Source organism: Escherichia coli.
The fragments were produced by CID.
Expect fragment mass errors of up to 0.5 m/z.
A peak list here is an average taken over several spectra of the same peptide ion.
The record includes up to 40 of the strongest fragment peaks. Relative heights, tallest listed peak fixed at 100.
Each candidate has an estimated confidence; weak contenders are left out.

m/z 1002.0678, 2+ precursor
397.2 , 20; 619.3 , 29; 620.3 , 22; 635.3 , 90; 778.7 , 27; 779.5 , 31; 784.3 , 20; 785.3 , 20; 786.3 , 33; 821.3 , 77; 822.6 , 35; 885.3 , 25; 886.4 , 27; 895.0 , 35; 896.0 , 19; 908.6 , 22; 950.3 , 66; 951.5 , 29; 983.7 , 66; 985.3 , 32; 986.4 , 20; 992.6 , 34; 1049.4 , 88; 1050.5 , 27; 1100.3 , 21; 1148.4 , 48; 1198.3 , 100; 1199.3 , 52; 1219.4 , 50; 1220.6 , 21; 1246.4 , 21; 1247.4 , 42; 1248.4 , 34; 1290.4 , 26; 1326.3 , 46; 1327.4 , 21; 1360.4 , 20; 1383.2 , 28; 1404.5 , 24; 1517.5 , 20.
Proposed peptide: LVSSVLNAAVVEGEPIHLR
Confidence: 0.99
Source protein: Transcriptional activator protein NhaR (nhaR, P0A9G2)
Organism: Escherichia coli
Stretches of unproven order: L1-V5, G13-E14, P15-R19
Peak identities: 635.3 -> y5 | 784.3 -> b8 | 821.3 -> y7 | 950.3 -> y8 | 992.6 -> prec-H2O²⁺ | 1049.4 -> y9 | 1050.5 -> y9 M+1 | 1148.4 -> y10 | 1219.4 -> y11 | 1220.6 -> y11 M+1 | 1290.4 -> y12 | 1404.5 -> y13 | 1517.5 -> y14